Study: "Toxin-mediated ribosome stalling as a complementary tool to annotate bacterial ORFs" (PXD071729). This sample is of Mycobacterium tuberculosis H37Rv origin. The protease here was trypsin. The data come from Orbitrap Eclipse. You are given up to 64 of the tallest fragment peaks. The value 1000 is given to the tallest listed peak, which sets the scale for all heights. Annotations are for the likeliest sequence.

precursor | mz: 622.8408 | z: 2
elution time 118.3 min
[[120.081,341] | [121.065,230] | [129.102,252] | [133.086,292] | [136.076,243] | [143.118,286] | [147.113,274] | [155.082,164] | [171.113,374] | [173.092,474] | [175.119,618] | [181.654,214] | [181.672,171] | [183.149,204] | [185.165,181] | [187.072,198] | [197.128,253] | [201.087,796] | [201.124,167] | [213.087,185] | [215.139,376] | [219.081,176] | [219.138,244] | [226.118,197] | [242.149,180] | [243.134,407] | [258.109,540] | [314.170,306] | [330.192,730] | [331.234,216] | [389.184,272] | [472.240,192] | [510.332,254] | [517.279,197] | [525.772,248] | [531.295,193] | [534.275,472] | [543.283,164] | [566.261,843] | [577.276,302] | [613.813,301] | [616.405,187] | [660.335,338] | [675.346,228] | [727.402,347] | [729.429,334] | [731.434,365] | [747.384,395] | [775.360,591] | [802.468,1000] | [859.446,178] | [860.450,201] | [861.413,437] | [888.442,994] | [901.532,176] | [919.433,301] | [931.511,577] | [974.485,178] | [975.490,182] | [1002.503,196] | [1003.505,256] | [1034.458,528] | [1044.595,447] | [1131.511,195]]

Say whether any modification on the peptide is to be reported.
No, nothing to report.

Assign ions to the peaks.
129.102 [y1-H2O+], 147.113 [y1+], 173.092 [a2+], 201.087 [b2+], 314.170 [b3+], 331.234 [y3+], 616.405 [y6+], 731.434 [y7+], 802.468 [y8+], 931.511 [y9+], 1044.595 [y10+]

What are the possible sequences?
AELEADTAIAIK [firm]

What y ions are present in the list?
y1, y3, y6, y7, y8, y9 and y10.

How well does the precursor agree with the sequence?
The calculated m/z equals 622.8403; accordingly, the error equals +0.9 ppm.

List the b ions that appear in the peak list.
b2 and b3.